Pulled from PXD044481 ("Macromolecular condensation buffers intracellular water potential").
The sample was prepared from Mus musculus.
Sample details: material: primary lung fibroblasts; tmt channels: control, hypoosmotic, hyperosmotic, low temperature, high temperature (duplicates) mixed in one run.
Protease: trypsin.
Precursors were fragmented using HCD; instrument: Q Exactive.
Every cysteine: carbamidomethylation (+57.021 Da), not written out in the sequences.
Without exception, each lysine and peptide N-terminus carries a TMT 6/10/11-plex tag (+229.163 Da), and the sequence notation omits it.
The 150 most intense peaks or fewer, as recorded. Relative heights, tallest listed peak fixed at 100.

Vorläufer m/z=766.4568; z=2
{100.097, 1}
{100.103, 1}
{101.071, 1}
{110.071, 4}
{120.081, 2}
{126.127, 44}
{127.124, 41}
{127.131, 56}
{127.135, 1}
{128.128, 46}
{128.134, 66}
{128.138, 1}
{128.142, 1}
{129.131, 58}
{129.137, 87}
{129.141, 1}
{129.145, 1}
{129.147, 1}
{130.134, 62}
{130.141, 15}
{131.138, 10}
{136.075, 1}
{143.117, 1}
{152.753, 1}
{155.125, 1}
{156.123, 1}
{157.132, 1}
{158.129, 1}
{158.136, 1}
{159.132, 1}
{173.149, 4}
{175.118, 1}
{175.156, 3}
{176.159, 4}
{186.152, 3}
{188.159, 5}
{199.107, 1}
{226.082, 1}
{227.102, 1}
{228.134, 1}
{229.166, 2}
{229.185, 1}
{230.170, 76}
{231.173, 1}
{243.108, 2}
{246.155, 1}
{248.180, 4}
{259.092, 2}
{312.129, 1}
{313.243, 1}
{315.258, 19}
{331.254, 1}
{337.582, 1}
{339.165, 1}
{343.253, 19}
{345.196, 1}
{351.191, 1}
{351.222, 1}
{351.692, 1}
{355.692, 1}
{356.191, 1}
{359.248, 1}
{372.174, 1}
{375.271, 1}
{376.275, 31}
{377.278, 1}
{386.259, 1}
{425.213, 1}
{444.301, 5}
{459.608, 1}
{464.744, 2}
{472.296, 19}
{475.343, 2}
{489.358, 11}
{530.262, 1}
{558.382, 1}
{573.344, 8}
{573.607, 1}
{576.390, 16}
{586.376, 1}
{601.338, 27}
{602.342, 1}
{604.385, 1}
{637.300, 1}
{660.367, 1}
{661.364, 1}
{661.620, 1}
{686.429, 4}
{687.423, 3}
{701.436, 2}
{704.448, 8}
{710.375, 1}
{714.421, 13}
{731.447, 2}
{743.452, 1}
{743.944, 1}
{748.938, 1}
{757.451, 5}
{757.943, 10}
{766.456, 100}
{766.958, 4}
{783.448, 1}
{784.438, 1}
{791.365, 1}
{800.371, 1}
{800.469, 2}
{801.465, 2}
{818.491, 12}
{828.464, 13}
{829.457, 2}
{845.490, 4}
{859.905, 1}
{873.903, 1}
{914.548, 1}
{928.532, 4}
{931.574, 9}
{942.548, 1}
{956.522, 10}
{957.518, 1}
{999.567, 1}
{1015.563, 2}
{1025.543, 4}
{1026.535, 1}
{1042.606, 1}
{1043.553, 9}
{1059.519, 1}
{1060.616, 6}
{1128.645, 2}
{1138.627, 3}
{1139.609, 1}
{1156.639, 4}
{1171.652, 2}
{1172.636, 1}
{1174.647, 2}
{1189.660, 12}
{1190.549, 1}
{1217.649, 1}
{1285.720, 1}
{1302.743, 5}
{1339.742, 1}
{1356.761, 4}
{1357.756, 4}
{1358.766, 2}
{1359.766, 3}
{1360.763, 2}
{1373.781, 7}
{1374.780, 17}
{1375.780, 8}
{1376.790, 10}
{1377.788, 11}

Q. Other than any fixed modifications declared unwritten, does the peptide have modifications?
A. None to report.

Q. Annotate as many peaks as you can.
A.
376.28  y1+
489.36  y2+
576.39  y3+
704.45  y4+
818.49  y5+
931.57  y6+
1060.62  y7+
1189.66  y8+
343.25  b1+
472.30  b2+
601.34  b3+
714.42  b4+
828.46  b5+
956.52  b6+
1043.55  b7+
1156.64  b8+
359.25  y1-NH3+
558.38  y3-H2O+
687.42  y4-NH3+
801.47  y5-NH3+
914.55  y6-NH3+
1042.61  y7-H2O+
1171.65  y8-H2O+
1172.64  y8-NH3+
1025.54  b7-H2O+
1138.63  b8-H2O+
1139.61  b8-NH3+
315.26  a1+
444.30  a2+
573.34  a3+
686.43  a4+
800.47  a5+
928.53  a6+
1015.56  a7+
1128.65  a8+
757.45  precursor-H2O++
757.94  precursor-NH3++
766.46  precursor++
228.13  internal LN
243.11  internal NQ
259.09  internal EE
356.19  internal LNQ
372.17  internal EEL
101.07  Imm-Q
230.17  cleaved tag
126.13  reporter ion
127.12  reporter ion
127.13  reporter ion
127.14  reporter ion
128.13  reporter ion
128.13  reporter ion
128.14  reporter ion
128.14  reporter ion
129.13  reporter ion
129.14  reporter ion
129.14  reporter ion
129.15  reporter ion
130.13  reporter ion
130.14  reporter ion
131.14  reporter ion
231.17  cleaved tag 13C
377.28  y1+ 13C
602.34  b3+ 13C
766.96  precursor++ 13C
957.52  b6+ 13C

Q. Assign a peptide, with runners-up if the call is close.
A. IEELNQSLK [0.99]

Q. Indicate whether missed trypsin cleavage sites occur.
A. No missed sites.

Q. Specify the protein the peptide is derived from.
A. VPS35 endosomal protein-sorting factor-like (Vps35l, Q8BWQ6), residues 188 to 196.

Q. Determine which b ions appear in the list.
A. b1, b2, b3, b4, b5, b6, b7 and b8.

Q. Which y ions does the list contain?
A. y1, y2, y3, y4, y5, y6, y7 and y8.